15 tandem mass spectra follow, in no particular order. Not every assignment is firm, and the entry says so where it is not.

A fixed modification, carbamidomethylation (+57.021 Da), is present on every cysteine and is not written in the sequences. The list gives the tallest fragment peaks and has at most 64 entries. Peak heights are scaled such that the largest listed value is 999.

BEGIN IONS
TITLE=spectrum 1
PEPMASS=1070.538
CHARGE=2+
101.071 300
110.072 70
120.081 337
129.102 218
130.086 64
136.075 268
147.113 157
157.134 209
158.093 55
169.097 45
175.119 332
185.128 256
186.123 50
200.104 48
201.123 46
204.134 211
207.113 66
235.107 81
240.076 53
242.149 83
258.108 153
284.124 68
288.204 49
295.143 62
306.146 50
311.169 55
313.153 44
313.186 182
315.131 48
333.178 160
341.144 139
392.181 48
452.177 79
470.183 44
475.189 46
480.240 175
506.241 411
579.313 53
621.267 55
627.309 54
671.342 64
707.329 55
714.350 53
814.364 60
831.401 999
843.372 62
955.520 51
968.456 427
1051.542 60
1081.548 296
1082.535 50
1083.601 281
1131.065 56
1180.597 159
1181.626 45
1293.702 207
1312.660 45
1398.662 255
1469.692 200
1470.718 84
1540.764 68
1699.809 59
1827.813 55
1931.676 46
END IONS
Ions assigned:
175.119 → y1 +R
506.241 → y4 +MAE
621.267 → y5 +D
831.401 → y7 +PL
968.456 → y8 +H
1081.548 → y9 +L
1180.597 → y10 +V
1398.662 → y12 +SM
1540.764 → y14 +AA
185.128 → b2 +AL
313.186 → b3 +Q
671.342 → b7
158.093 → y1-NH3
814.364 → y7-NH3
157.134 → a2
242.149 → int(LQ)
258.108 → int(QE)
315.131 → int(QEG)
101.071 → Q immonium
110.072 → H immonium
Interpretation: ALQEGTAASMVLHPLDMAER, highly likely, 90%
Chemical formula: C90H150N26O30S2
Bonds covered: 12 of 19

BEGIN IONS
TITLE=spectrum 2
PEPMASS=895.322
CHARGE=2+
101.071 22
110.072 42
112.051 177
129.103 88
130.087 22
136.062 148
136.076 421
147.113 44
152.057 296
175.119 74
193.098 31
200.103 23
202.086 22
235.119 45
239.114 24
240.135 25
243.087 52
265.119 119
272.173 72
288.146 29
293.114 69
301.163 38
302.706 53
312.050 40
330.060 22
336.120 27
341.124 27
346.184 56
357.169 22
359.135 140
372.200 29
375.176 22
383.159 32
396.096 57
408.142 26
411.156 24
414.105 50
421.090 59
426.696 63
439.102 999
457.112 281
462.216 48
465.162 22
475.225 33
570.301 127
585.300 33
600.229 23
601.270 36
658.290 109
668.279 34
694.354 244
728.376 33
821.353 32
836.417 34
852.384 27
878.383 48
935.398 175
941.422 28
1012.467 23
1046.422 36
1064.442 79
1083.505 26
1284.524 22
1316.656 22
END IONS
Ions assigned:
175.119 → y1 +R
346.184 → y4 +GGG
475.225 → y5 +E
293.114 → b2 +YE
408.142 → b3 +D
465.162 → b4 +G
601.270 → y7-H3PO4
658.290 → y8-H3PO4
821.353 → y9-H3PO4
878.383 → y10-H3PO4
935.398 → y11-H3PO4
1064.442 → y12-H3PO4
1284.524 → y14-H3PO4
265.119 → a2
336.120 → int(DGY)
136.076 → Y immonium
Interpretation: YEDGYEGGYGGS(ph)EGGGR, almost certain, 99%
Chemical formula: C71H97N20O33P
Bonds covered: 6 of 16

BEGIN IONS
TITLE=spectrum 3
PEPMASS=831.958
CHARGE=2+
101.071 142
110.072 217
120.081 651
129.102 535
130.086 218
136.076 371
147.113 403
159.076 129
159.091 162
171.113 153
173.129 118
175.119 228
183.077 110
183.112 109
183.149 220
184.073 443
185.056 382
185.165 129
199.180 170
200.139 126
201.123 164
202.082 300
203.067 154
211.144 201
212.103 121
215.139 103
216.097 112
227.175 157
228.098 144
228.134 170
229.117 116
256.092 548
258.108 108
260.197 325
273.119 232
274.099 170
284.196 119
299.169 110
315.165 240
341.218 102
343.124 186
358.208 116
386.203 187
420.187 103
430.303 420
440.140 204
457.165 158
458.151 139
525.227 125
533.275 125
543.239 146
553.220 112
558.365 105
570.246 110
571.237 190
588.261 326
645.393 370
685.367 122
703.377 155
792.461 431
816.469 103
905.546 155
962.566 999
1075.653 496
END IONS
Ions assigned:
147.113 → y1 +K
260.197 → y2 +I
430.303 → y4 +GI
558.365 → y5 +Q
645.393 → y6 +S
792.461 → y7 +F
905.546 → y8 +L
962.566 → y9 +G
1075.653 → y10 +L
203.067 → b2 +DS
588.261 → b6
129.102 → y1-H2O
130.086 → y1-NH3
185.056 → b2-H2O
256.092 → b3-H2O
343.124 → b4-H2O
457.165 → b5-H2O
458.151 → b5-NH3
571.237 → b6-NH3
159.076 → int(SA)
171.113 → int(LG)
184.073 → int(SN-H2O)
199.180 → int(LL-CO)
200.139 → int(NL-CO)
202.082 → int(SN)
216.097 → int(SQ)
227.175 → int(LL)
228.134 → int(NL)
273.119 → int(ASN)
284.196 → int(LLG)
299.169 → int(QGI)
315.165 → int(SNL)
341.218 → int(NLL)
386.203 → int(ASNL)
420.187 → int(FSQG)
101.071 → Q immonium
120.081 → F immonium
Interpretation: DSASNLLGLFSQGIIK, almost certain, 99%
Chemical formula: C74H123N19O24
Bonds covered: 10 of 15

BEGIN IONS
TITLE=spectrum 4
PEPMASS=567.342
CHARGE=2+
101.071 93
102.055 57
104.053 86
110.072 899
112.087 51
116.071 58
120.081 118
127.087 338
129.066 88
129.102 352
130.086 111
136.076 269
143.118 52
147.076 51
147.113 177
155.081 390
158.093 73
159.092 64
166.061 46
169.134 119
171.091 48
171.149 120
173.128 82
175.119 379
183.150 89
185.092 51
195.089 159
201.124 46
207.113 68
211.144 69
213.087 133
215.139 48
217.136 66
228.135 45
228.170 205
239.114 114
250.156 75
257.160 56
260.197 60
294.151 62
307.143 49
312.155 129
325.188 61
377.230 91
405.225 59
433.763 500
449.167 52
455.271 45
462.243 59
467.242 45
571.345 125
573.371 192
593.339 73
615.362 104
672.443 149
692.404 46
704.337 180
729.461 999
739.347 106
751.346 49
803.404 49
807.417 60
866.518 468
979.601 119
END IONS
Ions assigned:
175.119 → y1 +R
573.371 → y5
672.443 → y6 +V
729.461 → y7 +G
866.518 → y8 +H
433.763 → y8++
979.601 → y9 +I
155.081 → b2 +GP
405.225 → b4 +IH
462.243 → b5 +G
158.093 → y1-NH3
257.160 → y2-NH3
250.156 → b3-H2O
127.087 → a2
377.230 → a4
183.150 → int(PI-CO)
195.089 → int(HG)
211.144 → int(PI)
110.072 → H immonium
112.087 → R-NH3 immonium
Interpretation: GPIHGVSVIVR, almost certain, 99%
Chemical formula: C51H88N16O13
Bonds covered: 6 of 10

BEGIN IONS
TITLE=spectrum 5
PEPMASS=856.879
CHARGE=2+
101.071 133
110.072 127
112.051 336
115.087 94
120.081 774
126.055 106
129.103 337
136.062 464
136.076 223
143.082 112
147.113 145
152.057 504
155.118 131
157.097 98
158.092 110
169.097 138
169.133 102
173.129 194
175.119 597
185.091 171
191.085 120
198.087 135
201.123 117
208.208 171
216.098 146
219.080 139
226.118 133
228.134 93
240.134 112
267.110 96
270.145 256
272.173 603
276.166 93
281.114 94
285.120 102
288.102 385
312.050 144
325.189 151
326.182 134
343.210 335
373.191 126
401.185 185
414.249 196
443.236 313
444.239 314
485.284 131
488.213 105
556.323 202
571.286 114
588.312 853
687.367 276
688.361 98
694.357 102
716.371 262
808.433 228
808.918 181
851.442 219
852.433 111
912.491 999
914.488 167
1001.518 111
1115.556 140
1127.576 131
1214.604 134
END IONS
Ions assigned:
175.119 → y1 +R
343.210 → y3 +PA
414.249 → y4 +A
485.284 → y5 +A
556.323 → y6 +A
687.367 → y7 +M
914.488 → y9 +NI
1001.518 → y10 +S
1115.556 → y11 +N
216.098 → b2 +QS
158.092 → y1-NH3
326.182 → y3-NH3
198.087 → b2-H2O
285.120 → b3-H2O
101.071 → a1
240.134 → int(AAP)
Interpretation: QSSNT(ph)NSNIMAAAPAR, about even, 50%; or QSS(ph)NTNSNIMAAAPAR, about even, 40%; or QS(ph)SNTNSNIMAAAPAR, less likely, 5%

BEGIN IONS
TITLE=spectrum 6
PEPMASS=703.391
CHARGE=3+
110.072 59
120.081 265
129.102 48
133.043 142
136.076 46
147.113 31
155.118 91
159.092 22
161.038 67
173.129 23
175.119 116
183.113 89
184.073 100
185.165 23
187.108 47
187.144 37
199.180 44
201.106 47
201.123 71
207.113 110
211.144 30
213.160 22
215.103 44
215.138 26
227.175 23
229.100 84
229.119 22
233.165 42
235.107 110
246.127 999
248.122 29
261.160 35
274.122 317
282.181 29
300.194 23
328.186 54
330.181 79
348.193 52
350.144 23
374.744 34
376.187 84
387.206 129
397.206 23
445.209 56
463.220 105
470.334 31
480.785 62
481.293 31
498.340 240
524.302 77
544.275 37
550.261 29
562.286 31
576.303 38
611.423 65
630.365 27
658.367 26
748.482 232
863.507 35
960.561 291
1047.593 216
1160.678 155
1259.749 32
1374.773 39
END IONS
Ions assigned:
175.119 → y1 +R
498.340 → y4 +PII
611.423 → y5 +L
748.482 → y6 +H
374.744 → y6++
863.507 → y7 +D
960.561 → y8 +P
480.785 → y8++
1047.593 → y9 +S
524.302 → y9++
1160.678 → y10 +L
1259.749 → y11 +V
1374.773 → y12 +D
274.122 → b2 +CL
387.206 → b3 +L
133.043 → a1
246.127 → a2
173.129 → int(LS-CO)
183.113 → int(LS-H2O)
185.165 → int(VL-CO)
187.108 → int(DV-CO)
199.180 → int(LL-CO)
201.123 → int(LS)
207.113 → int(SF-CO)
211.144 → int(LP)
213.160 → int(VL)
215.103 → int(DV)
227.175 → int(LL)
229.119 → int(LD)
233.165 → int(FL-CO)
235.107 → int(SF)
261.160 → int(FL)
282.181 → int(VLS-H2O)
300.194 → int(VLS)
328.186 → int(LDV)
330.181 → int(LSF-H2O)
348.193 → int(LSF)
350.144 → int(PDH)
376.187 → int(FLD)
463.220 → int(SFLD)
110.072 → H immonium
120.081 → F immonium
Interpretation: CLLSFLDVLSPDHLPIIR, almost certain, 99%
Chemical formula: C97H158N24O26S
Bonds covered: 12 of 17

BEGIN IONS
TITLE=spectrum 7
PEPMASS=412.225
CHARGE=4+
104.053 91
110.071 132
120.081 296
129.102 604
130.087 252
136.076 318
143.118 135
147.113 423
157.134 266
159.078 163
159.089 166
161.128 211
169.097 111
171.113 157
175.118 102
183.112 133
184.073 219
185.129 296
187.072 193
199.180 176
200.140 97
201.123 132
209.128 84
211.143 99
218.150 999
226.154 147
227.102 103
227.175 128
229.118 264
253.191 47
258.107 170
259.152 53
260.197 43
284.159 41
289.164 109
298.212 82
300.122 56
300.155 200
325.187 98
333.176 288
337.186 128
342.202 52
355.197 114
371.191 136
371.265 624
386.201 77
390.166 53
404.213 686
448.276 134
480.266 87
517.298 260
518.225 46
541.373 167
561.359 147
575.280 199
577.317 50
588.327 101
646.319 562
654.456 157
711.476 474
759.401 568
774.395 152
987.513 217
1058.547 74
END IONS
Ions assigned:
147.113 → y1 +K
218.150 → y2 +A
333.176 → y3 +D
404.213 → y4 +A
517.298 → y5 +I
259.152 → y5++
588.327 → y6 +A
774.395 → y8 +DA
226.154 → b2 +KP
355.197 → b3 +E
575.280 → b5 +YG
646.319 → b6 +A
759.401 → b7 +L
987.513 → b9 +LD
1058.547 → b10 +A
129.102 → y1-H2O
130.087 → y1-NH3
200.140 → y2-H2O
201.123 → y2-NH3
386.201 → y4-H2O
209.128 → b2-NH3
337.186 → b3-H2O
169.097 → b3-H2O++
157.134 → int(AL-CO)
185.129 → int(AL)
187.072 → int(DA)
199.180 → int(LL-CO)
227.102 → int(PE)
227.175 → int(LL)
229.118 → int(LD)
258.107 → int(DAA)
298.212 → int(ALL)
300.155 → int(LDA)
342.202 → int(LLD)
371.191 → int(LDAA)
390.166 → int(PEY)
518.225 → int(PEYGA)
136.076 → Y immonium
Interpretation: KPEYGALLDAAIADAK, almost certain, 99%
Chemical formula: C74H120N18O24
Bonds covered: 13 of 15

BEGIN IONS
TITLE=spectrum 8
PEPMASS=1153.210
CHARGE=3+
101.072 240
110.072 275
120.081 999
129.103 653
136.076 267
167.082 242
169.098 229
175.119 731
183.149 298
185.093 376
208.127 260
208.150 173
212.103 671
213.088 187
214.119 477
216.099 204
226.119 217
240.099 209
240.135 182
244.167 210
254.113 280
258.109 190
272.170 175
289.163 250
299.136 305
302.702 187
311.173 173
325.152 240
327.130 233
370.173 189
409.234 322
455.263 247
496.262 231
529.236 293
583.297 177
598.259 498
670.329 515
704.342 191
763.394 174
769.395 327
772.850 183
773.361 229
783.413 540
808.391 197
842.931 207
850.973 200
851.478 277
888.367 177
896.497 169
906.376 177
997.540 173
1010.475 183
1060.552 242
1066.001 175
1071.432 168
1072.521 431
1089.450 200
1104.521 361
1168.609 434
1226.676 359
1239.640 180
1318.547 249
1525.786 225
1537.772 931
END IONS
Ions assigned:
175.119 → y1 +R
409.234 → y3 +PH
496.262 → y4 +S
583.297 → y5 +S
670.329 → y6 +S
783.413 → y7 +L
896.497 → y8 +I
997.540 → y9 +T
1168.609 → y11 +GN
1239.640 → y12 +A
1537.772 → y15 +PSN
769.395 → y15++
842.931 → y16++ +F
529.236 → b4
906.376 → b7 +S(ph)PI
1318.547 → b12
598.259 → b5-H3PO4
808.391 → b7-H3PO4
888.367 → b7-H2O
1089.450 → b10-H2O
167.082 → int(SP-H2O)
185.093 → int(SP)
212.103 → int(PN)
216.099 → int(NT)
299.136 → int(SPN)
370.173 → int(PSNA)
101.072 → Q immonium
110.072 → H immonium
120.081 → F immonium
Interpretation: ERQDS(ph)PIGGSPNPSSALFPSNAGNTILSSSPHR, almost certain, 98%
Chemical formula: C142H226N45O54P
Bonds covered: 15 of 32

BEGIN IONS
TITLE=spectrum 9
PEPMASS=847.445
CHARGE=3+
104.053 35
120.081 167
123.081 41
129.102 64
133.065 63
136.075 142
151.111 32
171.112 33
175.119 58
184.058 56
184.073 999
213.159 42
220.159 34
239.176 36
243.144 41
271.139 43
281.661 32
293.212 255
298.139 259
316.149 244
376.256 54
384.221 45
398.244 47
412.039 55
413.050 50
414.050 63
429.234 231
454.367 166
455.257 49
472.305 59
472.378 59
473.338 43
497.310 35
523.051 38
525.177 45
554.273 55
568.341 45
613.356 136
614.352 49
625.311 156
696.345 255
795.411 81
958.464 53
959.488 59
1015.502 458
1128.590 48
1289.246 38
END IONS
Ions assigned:
175.119 → y1 +R
554.273 → y4 +TFM
625.311 → y5 +A
696.345 → y6 +A
795.411 → y7 +V
958.464 → y8 +Y
1015.502 → y9 +G
1128.590 → y10 +I
316.149 → b3 +DTV
429.234 → b4 +I
613.356 → b6 +IA
298.139 → b3-H2O
171.112 → int(LG)
213.159 → int(VI)
271.139 → int(GGGV)
104.053 → M immonium
120.081 → F immonium
136.075 → Y immonium
Interpretation: DTVIIALGGGVIGDMIGYVAATFMR, highly likely, 90%
Chemical formula: C114H186N28O33S2
Bonds covered: 11 of 24

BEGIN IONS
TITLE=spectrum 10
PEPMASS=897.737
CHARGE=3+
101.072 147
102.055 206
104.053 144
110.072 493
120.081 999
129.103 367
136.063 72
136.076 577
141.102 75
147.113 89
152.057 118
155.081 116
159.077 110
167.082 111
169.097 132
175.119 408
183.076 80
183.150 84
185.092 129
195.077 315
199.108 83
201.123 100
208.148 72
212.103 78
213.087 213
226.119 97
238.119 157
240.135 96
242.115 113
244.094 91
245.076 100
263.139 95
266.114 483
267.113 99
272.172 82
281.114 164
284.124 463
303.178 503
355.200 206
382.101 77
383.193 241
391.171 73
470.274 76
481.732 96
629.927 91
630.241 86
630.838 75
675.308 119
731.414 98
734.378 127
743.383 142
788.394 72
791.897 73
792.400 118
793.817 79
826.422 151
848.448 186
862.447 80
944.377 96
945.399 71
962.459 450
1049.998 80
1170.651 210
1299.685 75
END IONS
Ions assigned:
175.119 → y1 +R
303.178 → y2 +Q
1170.651 → y10
1299.685 → y11 +E
382.101 → b3 +(ac)-S(ph)TA
213.087 → b2-H3PO4
284.124 → b3-H3PO4
383.193 → b4-H3PO4
101.072 → Q immonium
102.055 → E immonium
104.053 → M immonium
110.072 → H immonium
Interpretation: (ac)-S(ph)TAVINADDDHMEPTLQSILDQR, about even, 60%; or (ac)-ST(ph)AVINADDDHMEPTLQSILDQR, less likely, 30%

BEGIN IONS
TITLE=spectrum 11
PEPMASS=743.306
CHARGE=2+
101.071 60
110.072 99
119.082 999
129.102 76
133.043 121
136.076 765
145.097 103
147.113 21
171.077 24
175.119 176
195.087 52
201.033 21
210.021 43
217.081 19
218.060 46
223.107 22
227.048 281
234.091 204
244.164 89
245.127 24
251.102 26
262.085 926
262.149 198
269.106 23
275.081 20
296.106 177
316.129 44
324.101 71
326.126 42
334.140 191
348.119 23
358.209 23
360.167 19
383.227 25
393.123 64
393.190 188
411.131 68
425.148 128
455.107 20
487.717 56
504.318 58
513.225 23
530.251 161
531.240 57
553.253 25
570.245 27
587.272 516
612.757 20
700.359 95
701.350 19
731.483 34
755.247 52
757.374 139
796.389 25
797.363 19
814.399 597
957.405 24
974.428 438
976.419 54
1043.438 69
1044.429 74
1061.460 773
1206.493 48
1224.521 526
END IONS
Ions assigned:
175.119 → y1 +R
262.149 → y2 +S
393.190 → y3 +M
530.251 → y4 +H
587.272 → y5 +G
700.359 → y6 +I
757.374 → y7 +G
814.399 → y8 +G
974.428 → y9 +C
487.717 → y9++
1061.460 → y10 +S
531.240 → y10++
1224.521 → y11 +Y
612.757 → y11++
262.085 → b2 +TC
425.148 → b3 +Y
245.127 → y2-NH3
513.225 → y4-NH3
570.245 → y5-NH3
796.389 → y8-H2O
797.363 → y8-NH3
957.405 → y9-NH3
1043.438 → y10-H2O
1044.429 → y10-NH3
234.091 → a2
195.087 → int(GH)
218.060 → int(CG)
223.107 → int(YS-CO)
251.102 → int(YS)
269.106 → int(HM)
275.081 → int(CGG)
296.106 → int(CY-CO)
324.101 → int(CY)
326.126 → int(GHM)
393.123 → int(CYS-H2O)
411.131 → int(CYS)
110.072 → H immonium
133.043 → C(cam) immonium
136.076 → Y immonium
Interpretation: TCYSCGGIGHMSR, almost certain, 99%
Chemical formula: C58H92N20O20S3
Bonds covered: 11 of 12

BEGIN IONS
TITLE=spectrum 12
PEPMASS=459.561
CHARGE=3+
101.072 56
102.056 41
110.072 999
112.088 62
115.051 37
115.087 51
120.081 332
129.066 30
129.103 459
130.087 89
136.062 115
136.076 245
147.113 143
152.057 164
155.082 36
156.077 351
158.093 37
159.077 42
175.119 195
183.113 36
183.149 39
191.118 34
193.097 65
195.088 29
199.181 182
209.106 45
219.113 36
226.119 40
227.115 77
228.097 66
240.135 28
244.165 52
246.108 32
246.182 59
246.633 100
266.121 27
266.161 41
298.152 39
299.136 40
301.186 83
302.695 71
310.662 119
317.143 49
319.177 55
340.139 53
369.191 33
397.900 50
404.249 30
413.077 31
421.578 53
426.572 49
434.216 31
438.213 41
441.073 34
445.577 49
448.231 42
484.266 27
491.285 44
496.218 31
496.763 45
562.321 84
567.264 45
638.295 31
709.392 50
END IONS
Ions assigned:
156.077 → y1 +H
227.115 → y2 +A
298.152 → y3 +A
369.191 → y4 +A
199.181 → a2
102.056 → E immonium
110.072 → H immonium
136.076 → Y immonium
Interpretation: LIGYHGETHAAAH, about even, 60%

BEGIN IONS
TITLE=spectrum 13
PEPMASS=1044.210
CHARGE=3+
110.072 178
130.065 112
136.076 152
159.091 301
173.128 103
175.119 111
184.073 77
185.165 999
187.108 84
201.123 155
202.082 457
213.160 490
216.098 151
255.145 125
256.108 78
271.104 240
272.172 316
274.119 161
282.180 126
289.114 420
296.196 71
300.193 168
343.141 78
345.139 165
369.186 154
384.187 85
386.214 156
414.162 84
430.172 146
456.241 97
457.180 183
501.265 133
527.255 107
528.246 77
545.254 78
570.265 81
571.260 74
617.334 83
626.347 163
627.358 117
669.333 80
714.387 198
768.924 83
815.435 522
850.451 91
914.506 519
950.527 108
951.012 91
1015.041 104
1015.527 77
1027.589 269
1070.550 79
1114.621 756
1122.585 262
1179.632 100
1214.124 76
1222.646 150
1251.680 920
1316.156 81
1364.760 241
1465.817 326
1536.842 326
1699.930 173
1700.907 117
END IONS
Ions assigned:
175.119 → y1 +R
272.172 → y2 +P
386.214 → y3 +N
627.358 → y5 +QI
714.387 → y6 +S
815.435 → y7 +T
914.506 → y8 +V
1027.589 → y9 +I
1114.621 → y10 +S
1251.680 → y11 +H
626.347 → y11++
1364.760 → y12 +I
1465.817 → y13 +T
1536.842 → y14 +A
768.924 → y14++
1699.930 → y15 +Y
850.451 → y15++
950.527 → y17++ +SL
1015.041 → y18++ +E
1122.585 → y20++ +SQ
1222.646 → y22++ +SI
213.160 → b2 +LV
300.193 → b3 +S
501.265 → b5 +NS
255.145 → y2-NH3
369.186 → y3-NH3
617.334 → y11-H2O++
1070.550 → y19-NH3++
1214.124 → y22-NH3++
282.180 → b3-H2O
669.333 → b6-H2O
185.165 → a2
173.128 → int(SI-CO)
184.073 → int(SN-H2O)
187.108 → int(VS)
201.123 → int(SI)
202.082 → int(SN)
216.098 → int(SQ)
256.108 → int(SW-H2O)
271.104 → int(SNS-H2O)
274.119 → int(SW)
289.114 → int(SNS)
345.139 → int(SQE)
110.072 → H immonium
136.076 → Y immonium
159.091 → W immonium
Interpretation: LVSNSWSISQESLYATIHSIVTSQINPR, almost certain, 99%
Chemical formula: C138H220N38O45
Bonds covered: 21 of 27

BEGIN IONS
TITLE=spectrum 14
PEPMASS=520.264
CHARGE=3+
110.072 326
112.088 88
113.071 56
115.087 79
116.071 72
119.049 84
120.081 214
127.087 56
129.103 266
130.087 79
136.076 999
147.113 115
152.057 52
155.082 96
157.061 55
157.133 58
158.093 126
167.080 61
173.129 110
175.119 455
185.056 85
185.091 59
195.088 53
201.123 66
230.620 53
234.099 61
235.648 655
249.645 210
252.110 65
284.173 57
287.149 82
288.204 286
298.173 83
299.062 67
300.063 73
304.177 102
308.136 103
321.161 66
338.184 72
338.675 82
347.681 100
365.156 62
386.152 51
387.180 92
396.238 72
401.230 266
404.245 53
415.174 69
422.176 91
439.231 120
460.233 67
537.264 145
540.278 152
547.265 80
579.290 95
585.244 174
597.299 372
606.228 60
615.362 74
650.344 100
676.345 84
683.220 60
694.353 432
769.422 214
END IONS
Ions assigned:
175.119 → y1 +R
288.204 → y2 +L
304.177 → b2 +FR
401.230 → b3 +P
249.645 → b4++ +P
298.173 → b5++ +P
158.093 → y1-NH3
769.422 → y7-H3PO4
287.149 → b2-NH3
338.184 → b6-NH3++
112.088 → R-NH3 immonium
120.081 → F immonium
Interpretation: FRPPPPPS(ph)SIDLR, about even, 50%; or FRPPPPPSS(ph)IDLR, about even, 45%

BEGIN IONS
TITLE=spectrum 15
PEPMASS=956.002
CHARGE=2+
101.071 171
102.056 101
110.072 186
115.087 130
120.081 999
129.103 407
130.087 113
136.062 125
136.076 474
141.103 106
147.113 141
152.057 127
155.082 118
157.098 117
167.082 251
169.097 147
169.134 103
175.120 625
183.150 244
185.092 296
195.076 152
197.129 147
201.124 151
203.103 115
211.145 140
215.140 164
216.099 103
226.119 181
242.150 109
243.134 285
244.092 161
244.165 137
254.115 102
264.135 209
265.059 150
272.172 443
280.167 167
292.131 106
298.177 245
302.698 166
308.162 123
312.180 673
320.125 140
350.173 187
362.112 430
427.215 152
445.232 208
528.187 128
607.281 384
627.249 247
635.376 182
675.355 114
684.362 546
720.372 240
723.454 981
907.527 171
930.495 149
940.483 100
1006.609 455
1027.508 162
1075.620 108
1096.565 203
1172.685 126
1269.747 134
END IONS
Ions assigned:
175.120 → y1 +R
723.454 → y6
1006.609 → y9 +PSV
684.362 → y12++ +PPS(ph)
203.103 → b2 +TT
445.232 → b4 +LE
1172.685 → y11-H3PO4
1269.747 → y12-H3PO4
635.376 → y12-H3PO4++
675.355 → y12-H2O++
185.092 → b2-H2O
298.177 → b3-H2O
362.112 → int(PPS(ph))
101.071 → Q immonium
102.056 → E immonium
Interpretation: TTLEVPPS(ph)PSVPPILQR, almost certain, 99%
Chemical formula: C83H140N21O28P
Bonds covered: 6 of 16

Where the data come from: Sample species: Neurospora crassa. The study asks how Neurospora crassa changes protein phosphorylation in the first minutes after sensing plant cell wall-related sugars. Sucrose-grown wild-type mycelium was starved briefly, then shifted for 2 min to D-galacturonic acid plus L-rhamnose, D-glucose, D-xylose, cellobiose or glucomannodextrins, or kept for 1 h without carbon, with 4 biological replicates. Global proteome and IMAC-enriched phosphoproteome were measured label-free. The enzyme used for digestion was trypsin. Note that the instrument was Q Exactive.